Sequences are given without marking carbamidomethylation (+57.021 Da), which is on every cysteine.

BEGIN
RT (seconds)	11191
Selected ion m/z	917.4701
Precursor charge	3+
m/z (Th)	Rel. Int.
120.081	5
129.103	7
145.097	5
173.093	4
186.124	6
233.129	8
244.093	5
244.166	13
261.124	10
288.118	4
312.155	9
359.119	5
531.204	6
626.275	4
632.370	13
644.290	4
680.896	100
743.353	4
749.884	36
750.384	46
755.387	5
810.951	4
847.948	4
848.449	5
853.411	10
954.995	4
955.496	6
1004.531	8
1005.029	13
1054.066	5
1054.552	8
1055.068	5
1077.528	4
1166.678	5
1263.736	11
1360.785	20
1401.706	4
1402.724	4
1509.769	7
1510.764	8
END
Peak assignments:
y2+ 244.166
y7+ 853.411
y13+ 1509.769
y13++ 755.387
y15++ 847.948
y17++ 954.995
y18++ 1004.531
y19++ 1054.066
b2+ 173.093
b3+ 288.118
b5+ 531.204
b6+ 644.290
b7+ 743.353
y1-H2O+ 129.103
b6-H2O+ 626.275
a2+ 145.097
y15++ M+1 848.449
y17++ M+1 955.496
y18++ M+1 1005.029
y13+ M+1 1510.764
Rank 1: TADQDLVVDVGKPLTM[Oxidation]VVPYDAYPK
Probability correct: 0.90
Modifications: oxidation on M16
Calculated monoisotopic mass: 2749.3884 Da
Error: +0.0 ppm
Explained intensity: 29%
Bonds covered: 10 of 24
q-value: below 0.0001
Protein match: Titin (TTN, Q8WZ42)
Residues: 13931-13955
Taxon: Homo sapiens
Order taken from the database: T1-A2, Q4-D5, D9-V10, G11-K12, P13-V18, P19-Y23, P24-K25
Likely co-fragmented peptide: DVPYPPPLSPAIEAIQK (2+, m/z 918.00): b3+ 312.155, y11+ 1166.678, y12+ 1263.736, y13+ 1360.785

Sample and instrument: The analysed material came from Homo sapiens. Left ventricular myocardial biopsies from patients with aortic valve stenosis, mitral valve regurgitation and healthy donor hearts were profiled by label-free proteomics to find disease- and sex-specific protein changes. Individual samples were measured on an Orbitrap Fusion, and a pooled reference peptide mix from all groups was measured on a Q Exactive HF-X. The protein sample was treated with trypsin for digestion. Fragmentation technique: HCD.